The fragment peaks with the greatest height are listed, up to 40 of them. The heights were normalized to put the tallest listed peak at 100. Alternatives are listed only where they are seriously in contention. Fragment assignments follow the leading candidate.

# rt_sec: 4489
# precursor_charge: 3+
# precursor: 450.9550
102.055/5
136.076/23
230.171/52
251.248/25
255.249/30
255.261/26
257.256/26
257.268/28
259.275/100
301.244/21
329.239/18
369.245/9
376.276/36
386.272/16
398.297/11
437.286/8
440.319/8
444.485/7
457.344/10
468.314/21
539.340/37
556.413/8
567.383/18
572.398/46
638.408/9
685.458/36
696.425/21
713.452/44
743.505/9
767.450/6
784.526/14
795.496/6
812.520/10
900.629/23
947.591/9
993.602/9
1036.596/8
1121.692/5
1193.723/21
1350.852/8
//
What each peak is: 376.276 (y(1)) | 539.340 (y(2)) | 638.408 (y(3)) | 767.450 (y(4)) | 386.272 (b(1)) | 713.452 (b(4)) | 812.520 (b(5)) | 468.314 (b(2)-NH3) | 567.383 (b(3)-NH3) | 696.425 (b(4)-NH3) | 795.496 (b(5)-NH3) | 457.344 (a(2)) | 556.413 (a(3)) | 685.458 (a(4)) | 784.526 (a(5)) | 1350.852 (prec) | 102.055 (imm E) | 136.076 (imm Y) | 230.171 (intact tag)
Match: [TMT6plex]-RVVEVYK[TMT6plex]
Confidence: near certain
Error: -0.4 ppm; Matched intensity: 46%; Bonds covered: 5 of 6; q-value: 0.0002; Observed mass: 1349.843 Da

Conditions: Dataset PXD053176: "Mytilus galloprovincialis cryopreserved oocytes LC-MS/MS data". Organism(s): Mytilus galloprovincialis. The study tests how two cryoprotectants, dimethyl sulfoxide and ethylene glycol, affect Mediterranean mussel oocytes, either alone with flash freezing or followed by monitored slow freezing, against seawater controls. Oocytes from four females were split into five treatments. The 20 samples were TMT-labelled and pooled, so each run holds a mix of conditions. The sample: material: oocytes; multiplexed conditions: seawater control, DMSO 1.5 M, ethylene glycol 1.5 M, each cryoprotectant with flash freezing or monitored slow freezing; fraction: 6. Digested with trypsin. Instrument for these spectra: LTQ Orbitrap Elite.